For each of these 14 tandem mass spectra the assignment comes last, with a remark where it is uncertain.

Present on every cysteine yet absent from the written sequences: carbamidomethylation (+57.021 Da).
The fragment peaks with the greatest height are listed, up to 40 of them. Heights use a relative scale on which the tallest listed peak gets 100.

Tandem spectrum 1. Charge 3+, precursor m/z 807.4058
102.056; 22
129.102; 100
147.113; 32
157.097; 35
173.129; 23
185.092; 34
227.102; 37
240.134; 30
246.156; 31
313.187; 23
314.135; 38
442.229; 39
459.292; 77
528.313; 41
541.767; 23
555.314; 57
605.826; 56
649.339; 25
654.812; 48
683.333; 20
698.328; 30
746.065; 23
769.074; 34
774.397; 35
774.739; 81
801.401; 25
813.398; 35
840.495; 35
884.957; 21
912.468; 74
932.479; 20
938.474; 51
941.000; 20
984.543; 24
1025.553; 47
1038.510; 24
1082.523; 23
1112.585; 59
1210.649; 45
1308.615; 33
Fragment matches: y1 +K (147.113), y4 +PSK (459.292), y8 (938.474), y10 +GS (1082.523), y10^2 (541.767), y12 +PE (1308.615), y12^2 (654.812), b2 +SP (185.092), b3 +E (314.135), b4 +K (442.229), b5 +I (555.314), b7 +EE (813.398), b8 +V (912.468), b9 +L (1025.553), b10 +S (1112.585), y1-H2O (129.102), y5-H3PO4 (528.313), y8-H3PO4 (840.495), y10-H3PO4 (984.543), y12-H3PO4 (1210.649), y12-H3PO4^2 (605.826), y13-H3PO4^2 (649.339), y18-H3PO4^2 (941.000), b18-H3PO4^2 (932.479), a2 (157.097), p-H3PO4^3 (774.739), p-H2O^3 (801.401), int. PE (227.102), int. PSK (313.187), immonium E (102.056)
Candidate sequences:
  SPEKIEEVLSPEGSPSKS(ph)PSKK - 0.95
Molecular formula: C101H171N26O40P; Calculated monoisotopic mass: 2419.1884 Da; Mass error: +3.0 ppm; Order not fixed by the main ion series: S1-P2, P11-E12, G13-S14, P15-S18, P19-K21

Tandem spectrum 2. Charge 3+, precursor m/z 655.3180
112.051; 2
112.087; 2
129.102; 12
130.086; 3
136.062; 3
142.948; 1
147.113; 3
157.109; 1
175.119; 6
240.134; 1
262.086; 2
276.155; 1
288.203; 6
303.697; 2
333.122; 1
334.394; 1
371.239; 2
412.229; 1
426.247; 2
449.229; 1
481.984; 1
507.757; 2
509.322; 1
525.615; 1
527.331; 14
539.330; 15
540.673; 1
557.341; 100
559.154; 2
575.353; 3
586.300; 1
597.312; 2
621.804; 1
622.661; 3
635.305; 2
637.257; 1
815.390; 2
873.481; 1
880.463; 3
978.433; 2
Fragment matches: no assignments
Candidate sequences: unassigned

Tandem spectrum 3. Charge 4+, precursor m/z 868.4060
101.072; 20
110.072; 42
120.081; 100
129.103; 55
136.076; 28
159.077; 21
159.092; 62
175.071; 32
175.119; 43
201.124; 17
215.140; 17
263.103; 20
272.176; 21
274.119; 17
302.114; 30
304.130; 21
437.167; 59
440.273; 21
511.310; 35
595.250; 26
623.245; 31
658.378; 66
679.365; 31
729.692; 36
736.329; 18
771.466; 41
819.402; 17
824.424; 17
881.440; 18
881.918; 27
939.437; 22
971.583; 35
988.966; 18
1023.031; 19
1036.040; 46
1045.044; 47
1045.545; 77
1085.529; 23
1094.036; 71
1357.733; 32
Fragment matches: y1 +R (175.119), y3 +HK (440.273), y4 +A (511.310), y5 +F (658.378), y6 +L (771.466), y8 +SL (971.583), y12 (1357.733), y12^2 (679.365), y15^2 +HTS(ph) (881.918), y16^2 +D (939.437), y17^2 +V (988.966), y19^2 +PL (1094.036), y19^3 (729.692), b2 +SS (175.071), b4 +FD (437.167), b5 +W (623.245), b6 +L (736.329), y19-H3PO4^2 (1045.044), y19-NH3^2 (1085.529), b3-H2O (304.130), a5 (595.250), int. TG (159.077), int. SL (201.124), int. LT (215.140), int. FD (263.103), int. DW-CO (274.119), int. DW (302.114), immonium H (110.072), immonium F (120.081), immonium W (159.092), y19-H3PO4^2 M+1 (1045.545)
Candidate sequences:
  SSFDWLTGSSTDPLVDHTS(ph)PSSDSLLFAHKR - 0.80
  SSFDWLTGSSTDPLVDHT(ph)SPSSDSLLFAHKR - 0.20
These differ only in where the modification sits.

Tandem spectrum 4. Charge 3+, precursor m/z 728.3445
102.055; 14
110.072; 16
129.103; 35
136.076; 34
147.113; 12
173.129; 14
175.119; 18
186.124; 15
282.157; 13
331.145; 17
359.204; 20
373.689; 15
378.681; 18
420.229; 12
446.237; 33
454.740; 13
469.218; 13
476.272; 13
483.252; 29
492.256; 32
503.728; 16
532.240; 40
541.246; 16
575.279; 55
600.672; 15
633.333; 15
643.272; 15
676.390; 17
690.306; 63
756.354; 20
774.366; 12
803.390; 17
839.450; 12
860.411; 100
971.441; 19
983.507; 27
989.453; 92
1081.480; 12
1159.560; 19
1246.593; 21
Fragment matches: y1 +R (175.119), y3 +PS (359.204), y4 +S (446.237), y5 +E (575.279), y6 +D (690.306), y7 +L (803.390), y8 +G (860.411), y9 +E (989.453), y11 +GI (1159.560), y12 +S (1246.593), b5^2 (331.145), b6 +L (774.366), b7^2 +Y (469.218), b9 +SG (1081.480), b9^2 (541.246), y9-H2O (971.441), b4-H3PO4 (476.272), b5-H2O (643.272), b5-H3PO4^2 (282.157), b6-H3PO4 (676.390), b6-H2O (756.354), b6-H2O^2 (378.681), b7-H3PO4 (839.450), b7-H3PO4^2 (420.229), b8-H2O^2 (503.728), b9-H3PO4 (983.507), b9-H3PO4^2 (492.256), b9-H2O^2 (532.240), immonium E (102.055), immonium H (110.072), immonium Y (136.076)
Candidate sequences:
  RIS(ph)HSLYSGIEGLDESPSR - 0.90
  RISHS(ph)LYSGIEGLDESPSR - 0.05
These differ only in where the modification sits.
Molecular formula: C89H144N27O35P; Calculated monoisotopic mass: 2182.0056 Da; Mass error: +2.8 ppm; Order not fixed by the main ion series: R1-S5, P17-S18

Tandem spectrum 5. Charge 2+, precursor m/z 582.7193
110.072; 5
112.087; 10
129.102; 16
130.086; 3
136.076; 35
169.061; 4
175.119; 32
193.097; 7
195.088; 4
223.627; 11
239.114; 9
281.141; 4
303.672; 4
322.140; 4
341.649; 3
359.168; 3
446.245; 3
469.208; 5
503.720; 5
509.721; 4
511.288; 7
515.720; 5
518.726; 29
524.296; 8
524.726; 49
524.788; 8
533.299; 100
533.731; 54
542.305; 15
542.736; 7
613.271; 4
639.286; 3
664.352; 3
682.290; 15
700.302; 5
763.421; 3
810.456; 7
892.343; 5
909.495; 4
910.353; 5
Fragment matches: y1 +R (175.119), y3 +RD (446.245), y4^2 +D (281.141), y6-H3PO4^2 (359.168), y8-H3PO4^2 (469.208), b2-H2O (169.061), b8-H3PO4 (892.343), a3 (322.140), p-H3PO4^2 (533.731), immonium R-NH3 (112.087), immonium Y (136.076)
Candidate sequences:
  (ac)-SGYSS(ph)DRDR - 0.80
  (ac)-SGYS(ph)SDRDR - 0.15
These differ only in where the modification sits.

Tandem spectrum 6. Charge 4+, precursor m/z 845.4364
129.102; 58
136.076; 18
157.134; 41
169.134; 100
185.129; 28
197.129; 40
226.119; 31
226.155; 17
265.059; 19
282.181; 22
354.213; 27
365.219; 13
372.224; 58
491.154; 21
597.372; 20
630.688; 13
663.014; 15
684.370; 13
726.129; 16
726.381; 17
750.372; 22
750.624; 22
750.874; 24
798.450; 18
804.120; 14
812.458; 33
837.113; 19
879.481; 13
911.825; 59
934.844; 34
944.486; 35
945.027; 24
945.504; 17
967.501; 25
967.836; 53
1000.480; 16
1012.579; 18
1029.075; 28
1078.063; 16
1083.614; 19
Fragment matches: no assignments
Candidate sequences: not identified

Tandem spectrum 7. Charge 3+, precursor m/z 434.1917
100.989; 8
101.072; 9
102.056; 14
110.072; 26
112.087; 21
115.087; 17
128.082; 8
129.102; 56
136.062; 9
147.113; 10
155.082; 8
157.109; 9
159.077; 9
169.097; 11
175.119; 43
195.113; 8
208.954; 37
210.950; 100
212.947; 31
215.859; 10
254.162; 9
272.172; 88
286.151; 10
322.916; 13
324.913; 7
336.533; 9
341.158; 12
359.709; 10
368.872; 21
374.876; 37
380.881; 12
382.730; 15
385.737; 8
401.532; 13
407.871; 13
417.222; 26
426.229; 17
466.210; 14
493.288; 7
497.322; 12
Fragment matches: no assignments
Candidate sequences: not identified

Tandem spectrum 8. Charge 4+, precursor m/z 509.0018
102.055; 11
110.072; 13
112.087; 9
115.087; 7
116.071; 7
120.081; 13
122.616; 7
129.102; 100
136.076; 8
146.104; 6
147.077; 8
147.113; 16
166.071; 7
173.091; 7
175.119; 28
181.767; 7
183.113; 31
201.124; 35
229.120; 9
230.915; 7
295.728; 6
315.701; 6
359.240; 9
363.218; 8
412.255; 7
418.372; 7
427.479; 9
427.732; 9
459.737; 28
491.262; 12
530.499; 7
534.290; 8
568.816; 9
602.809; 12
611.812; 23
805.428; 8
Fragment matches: no assignments
Candidate sequences: no confident match

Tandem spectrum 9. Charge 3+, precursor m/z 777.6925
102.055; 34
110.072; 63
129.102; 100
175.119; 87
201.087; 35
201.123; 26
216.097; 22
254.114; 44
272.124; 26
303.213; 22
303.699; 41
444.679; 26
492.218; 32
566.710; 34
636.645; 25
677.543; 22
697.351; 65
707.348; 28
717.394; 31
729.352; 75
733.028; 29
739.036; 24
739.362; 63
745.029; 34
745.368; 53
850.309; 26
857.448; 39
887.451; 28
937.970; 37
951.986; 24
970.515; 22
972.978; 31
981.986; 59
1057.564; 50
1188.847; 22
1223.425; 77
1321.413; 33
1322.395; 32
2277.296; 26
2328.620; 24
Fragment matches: no assignments
Candidate sequences: no peptide assigned

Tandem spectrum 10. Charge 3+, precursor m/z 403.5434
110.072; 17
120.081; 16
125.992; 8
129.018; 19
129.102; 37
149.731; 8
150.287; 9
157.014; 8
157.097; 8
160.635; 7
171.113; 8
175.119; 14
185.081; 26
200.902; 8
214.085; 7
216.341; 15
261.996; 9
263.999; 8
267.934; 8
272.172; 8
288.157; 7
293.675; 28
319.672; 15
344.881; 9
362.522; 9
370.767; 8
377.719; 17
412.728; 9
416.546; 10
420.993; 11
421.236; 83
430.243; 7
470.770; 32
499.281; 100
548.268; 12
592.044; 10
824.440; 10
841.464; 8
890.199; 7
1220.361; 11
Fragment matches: y1 +R (175.119), y5^2 (293.675), y10^2 (548.268), b2 +LG (171.113), y7-H3PO4^2 (377.719), y8-H3PO4 (841.464), y8-H3PO4^2 (421.236), y9-H3PO4^2 (470.770), y10-H3PO4^2 (499.281), int. GV-CO (129.102), int. GV (157.097)
Candidate sequences:
  LGVSVS(ph)PSRAR - 0.95
Molecular formula: C47H86N17O18P; Calculated monoisotopic mass: 1207.6074 Da; Mass error: +0.8 ppm; Order not fixed by the main ion series: V3-S6, P7-A10

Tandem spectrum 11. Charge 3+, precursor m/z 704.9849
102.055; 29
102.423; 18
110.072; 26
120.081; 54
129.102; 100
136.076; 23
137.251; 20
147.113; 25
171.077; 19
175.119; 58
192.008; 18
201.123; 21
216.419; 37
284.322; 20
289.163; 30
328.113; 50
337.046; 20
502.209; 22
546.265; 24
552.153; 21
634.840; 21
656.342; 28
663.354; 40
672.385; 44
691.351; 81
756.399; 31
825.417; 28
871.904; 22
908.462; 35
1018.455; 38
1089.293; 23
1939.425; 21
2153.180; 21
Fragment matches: no assignments
Candidate sequences: unknown

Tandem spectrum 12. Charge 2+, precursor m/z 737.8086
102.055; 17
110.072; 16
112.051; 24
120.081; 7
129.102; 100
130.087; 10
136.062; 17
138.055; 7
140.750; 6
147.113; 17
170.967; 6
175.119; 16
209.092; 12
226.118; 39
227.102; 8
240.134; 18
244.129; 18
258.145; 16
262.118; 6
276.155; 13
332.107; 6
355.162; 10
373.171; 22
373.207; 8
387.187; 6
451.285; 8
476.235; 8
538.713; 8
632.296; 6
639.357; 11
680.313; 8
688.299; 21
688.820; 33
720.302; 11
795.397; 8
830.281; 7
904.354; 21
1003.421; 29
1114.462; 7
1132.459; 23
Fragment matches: no assignments
Candidate sequences: no peptide assigned

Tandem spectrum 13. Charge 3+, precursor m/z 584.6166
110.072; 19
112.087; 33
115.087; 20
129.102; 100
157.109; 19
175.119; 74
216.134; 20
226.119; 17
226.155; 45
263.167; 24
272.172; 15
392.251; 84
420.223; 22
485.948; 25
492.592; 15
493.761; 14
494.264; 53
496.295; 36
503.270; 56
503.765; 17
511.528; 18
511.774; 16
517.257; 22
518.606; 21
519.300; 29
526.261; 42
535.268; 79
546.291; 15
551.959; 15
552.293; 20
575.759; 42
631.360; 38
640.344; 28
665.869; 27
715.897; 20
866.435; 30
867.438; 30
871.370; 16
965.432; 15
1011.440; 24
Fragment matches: no assignments
Candidate sequences: not identified

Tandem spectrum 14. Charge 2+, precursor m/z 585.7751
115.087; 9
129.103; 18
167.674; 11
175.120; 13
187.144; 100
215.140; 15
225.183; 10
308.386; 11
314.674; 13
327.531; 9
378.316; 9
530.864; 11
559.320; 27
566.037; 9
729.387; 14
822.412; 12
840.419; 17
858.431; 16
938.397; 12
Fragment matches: no assignments
Candidate sequences: no reliable match

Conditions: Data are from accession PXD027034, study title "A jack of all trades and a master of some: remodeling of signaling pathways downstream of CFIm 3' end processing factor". Sample: Homo sapiens. Note that the instrument was Q Exactive HF.